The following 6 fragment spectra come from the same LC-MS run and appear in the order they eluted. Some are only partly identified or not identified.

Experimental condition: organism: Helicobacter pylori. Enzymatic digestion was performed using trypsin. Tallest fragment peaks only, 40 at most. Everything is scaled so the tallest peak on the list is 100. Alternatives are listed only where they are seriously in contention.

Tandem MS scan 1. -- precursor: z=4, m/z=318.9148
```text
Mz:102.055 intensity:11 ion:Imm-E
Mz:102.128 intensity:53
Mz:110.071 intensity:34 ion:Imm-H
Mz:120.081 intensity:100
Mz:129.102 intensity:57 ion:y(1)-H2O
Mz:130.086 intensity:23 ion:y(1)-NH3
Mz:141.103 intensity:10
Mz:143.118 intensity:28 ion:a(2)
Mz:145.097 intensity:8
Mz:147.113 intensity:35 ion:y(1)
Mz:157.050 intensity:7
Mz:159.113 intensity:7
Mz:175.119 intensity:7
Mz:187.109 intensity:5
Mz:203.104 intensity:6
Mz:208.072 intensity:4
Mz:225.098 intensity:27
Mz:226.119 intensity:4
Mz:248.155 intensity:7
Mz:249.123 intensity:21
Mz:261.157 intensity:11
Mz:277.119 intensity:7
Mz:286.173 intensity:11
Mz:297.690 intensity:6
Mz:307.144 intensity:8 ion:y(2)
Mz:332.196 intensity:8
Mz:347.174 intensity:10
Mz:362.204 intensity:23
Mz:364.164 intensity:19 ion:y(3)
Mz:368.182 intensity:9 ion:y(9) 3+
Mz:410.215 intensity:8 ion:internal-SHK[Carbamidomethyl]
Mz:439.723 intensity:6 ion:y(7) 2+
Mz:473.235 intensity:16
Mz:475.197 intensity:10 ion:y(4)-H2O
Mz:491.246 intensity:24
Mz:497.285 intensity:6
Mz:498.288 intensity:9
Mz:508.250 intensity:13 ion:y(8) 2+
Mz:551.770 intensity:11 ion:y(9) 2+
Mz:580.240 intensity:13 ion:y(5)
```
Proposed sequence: AVSHK[Carbamidomethyl]ISEGC[Carbamidomethyl]K
Confidence: 45%
Not ruled out: AVSH[Carbamidomethyl]KISEGC[Carbamidomethyl]K [25%]; [Carbamidomethyl]-AVSHKISEGC[Carbamidomethyl]K [5%]
Neutral mass: 1271.630 Da

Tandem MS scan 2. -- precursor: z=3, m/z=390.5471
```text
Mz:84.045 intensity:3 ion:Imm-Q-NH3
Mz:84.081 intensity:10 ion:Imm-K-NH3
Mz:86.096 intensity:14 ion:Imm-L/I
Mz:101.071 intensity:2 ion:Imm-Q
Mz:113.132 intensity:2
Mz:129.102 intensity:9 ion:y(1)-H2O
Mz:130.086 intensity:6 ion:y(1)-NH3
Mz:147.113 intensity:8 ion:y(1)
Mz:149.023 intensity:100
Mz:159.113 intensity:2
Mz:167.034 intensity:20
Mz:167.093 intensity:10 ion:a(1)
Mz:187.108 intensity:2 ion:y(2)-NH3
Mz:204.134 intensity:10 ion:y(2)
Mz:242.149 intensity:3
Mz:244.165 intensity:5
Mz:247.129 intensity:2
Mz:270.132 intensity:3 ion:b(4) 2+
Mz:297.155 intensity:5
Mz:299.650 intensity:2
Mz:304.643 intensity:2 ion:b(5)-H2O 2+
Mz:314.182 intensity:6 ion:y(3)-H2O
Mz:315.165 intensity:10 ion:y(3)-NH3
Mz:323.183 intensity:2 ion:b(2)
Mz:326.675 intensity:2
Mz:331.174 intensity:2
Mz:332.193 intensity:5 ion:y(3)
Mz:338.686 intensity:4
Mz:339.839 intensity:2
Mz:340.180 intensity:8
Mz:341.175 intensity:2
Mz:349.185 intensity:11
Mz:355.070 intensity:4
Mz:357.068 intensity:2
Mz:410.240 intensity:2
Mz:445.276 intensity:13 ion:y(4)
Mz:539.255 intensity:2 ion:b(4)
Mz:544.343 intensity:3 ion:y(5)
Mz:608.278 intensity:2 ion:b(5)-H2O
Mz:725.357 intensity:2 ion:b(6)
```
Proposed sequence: [Carbamidomethyl]-HKTDSVIQGK
Confidence: 40%
Not ruled out: H[Carbamidomethyl]KTDSVIQGK [25%]; HK[Carbamidomethyl]TDSVIQGK [10%]
Neutral mass: 1168.619 Da

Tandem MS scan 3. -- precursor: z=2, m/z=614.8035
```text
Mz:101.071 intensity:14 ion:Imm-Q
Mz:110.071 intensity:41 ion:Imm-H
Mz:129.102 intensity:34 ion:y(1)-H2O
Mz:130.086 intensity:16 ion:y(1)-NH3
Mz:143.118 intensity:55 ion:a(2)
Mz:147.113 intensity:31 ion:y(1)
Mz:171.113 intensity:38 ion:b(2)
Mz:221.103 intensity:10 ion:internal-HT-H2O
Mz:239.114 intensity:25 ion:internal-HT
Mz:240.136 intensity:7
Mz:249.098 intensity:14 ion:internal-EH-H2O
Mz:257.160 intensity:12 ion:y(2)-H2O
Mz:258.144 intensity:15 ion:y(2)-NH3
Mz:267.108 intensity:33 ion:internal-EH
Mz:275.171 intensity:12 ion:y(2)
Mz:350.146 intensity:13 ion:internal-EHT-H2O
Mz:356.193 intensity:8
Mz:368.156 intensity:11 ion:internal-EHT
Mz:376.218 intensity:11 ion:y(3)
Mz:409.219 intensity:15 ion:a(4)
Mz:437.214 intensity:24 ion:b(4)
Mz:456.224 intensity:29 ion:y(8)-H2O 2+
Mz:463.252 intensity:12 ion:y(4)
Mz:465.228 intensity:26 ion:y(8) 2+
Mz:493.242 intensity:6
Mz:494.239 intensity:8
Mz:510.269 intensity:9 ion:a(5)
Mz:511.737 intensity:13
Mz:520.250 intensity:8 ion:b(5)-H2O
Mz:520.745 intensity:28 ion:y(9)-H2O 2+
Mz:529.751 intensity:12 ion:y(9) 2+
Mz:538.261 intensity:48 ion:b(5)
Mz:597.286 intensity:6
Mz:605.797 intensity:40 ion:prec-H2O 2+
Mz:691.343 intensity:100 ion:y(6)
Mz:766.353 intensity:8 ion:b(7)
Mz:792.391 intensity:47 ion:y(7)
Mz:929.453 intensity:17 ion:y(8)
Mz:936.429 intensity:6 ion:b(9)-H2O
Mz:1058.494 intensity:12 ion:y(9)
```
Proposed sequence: AVEHTPMSTQK
Confidence: 75%
Neutral mass: 1227.592 Da

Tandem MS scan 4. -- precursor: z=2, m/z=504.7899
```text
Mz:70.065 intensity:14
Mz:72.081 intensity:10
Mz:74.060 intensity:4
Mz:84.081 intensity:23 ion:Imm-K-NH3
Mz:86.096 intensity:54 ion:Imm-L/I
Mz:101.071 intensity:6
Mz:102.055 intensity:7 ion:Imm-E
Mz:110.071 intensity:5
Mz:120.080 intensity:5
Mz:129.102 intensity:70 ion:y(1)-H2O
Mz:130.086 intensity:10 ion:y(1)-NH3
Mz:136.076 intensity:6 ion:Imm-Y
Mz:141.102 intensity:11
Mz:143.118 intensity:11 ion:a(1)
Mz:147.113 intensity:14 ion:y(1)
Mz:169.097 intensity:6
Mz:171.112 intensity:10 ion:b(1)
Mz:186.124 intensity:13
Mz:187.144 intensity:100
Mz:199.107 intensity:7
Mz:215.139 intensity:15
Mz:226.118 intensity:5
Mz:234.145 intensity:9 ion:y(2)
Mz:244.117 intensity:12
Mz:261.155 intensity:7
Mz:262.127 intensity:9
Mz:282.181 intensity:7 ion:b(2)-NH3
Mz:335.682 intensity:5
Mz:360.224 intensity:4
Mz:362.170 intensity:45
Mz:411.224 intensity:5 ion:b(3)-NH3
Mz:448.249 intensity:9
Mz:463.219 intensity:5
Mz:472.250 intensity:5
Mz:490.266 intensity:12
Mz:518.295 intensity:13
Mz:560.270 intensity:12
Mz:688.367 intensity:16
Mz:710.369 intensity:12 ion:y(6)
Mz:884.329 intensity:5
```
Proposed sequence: [Carbamidomethyl]-LKEAYLSK
Confidence: 50%
Not ruled out: LK[Carbamidomethyl]EAYLSK [20%]
Neutral mass: 1007.565 Da

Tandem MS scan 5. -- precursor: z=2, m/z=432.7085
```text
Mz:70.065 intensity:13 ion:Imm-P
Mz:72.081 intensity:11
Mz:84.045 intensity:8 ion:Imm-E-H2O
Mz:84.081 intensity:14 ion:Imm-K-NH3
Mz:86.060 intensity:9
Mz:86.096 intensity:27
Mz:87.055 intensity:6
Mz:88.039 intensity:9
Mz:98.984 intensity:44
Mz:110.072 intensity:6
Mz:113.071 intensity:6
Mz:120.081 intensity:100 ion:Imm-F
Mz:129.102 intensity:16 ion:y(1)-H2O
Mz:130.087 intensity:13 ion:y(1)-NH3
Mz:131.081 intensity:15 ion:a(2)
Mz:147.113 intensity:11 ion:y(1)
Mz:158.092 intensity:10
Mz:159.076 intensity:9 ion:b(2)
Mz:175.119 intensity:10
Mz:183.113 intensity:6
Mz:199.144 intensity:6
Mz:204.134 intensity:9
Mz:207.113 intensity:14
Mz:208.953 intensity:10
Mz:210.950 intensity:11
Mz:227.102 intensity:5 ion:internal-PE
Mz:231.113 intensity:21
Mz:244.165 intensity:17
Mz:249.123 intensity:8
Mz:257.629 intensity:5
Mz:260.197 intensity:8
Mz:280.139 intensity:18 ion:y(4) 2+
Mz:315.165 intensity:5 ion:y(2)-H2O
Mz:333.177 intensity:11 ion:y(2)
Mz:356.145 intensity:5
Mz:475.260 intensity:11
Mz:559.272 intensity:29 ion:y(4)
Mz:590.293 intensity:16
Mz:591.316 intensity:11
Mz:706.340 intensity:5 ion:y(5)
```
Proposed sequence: ASFPEE[Carbamidomethyl]K
Confidence: 60%
Neutral mass: 863.402 Da

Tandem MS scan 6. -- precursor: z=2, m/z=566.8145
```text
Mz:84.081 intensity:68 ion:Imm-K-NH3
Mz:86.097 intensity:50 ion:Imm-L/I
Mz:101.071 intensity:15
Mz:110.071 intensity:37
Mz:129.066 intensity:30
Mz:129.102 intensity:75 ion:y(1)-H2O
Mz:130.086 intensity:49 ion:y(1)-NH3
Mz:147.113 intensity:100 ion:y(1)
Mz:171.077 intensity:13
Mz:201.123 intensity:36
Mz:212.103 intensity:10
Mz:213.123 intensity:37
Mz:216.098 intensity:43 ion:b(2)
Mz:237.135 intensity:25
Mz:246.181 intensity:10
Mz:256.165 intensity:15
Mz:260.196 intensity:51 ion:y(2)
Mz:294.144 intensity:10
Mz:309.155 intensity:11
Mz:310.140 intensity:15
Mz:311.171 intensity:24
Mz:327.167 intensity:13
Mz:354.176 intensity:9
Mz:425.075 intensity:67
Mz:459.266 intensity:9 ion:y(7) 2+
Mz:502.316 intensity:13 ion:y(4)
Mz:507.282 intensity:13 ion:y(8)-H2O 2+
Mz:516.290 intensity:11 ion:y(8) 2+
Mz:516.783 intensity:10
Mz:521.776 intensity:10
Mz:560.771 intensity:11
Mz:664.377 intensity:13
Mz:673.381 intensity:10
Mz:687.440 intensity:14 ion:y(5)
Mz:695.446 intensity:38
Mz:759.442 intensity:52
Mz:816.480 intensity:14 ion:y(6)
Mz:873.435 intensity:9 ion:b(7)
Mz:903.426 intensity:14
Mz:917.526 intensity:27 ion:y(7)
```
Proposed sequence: TNTEK[Carbamidomethyl]LELK
Confidence: 70%
Not ruled out: TNTEKLE[Carbamidomethyl]LK [5%]
Neutral mass: 1131.614 Da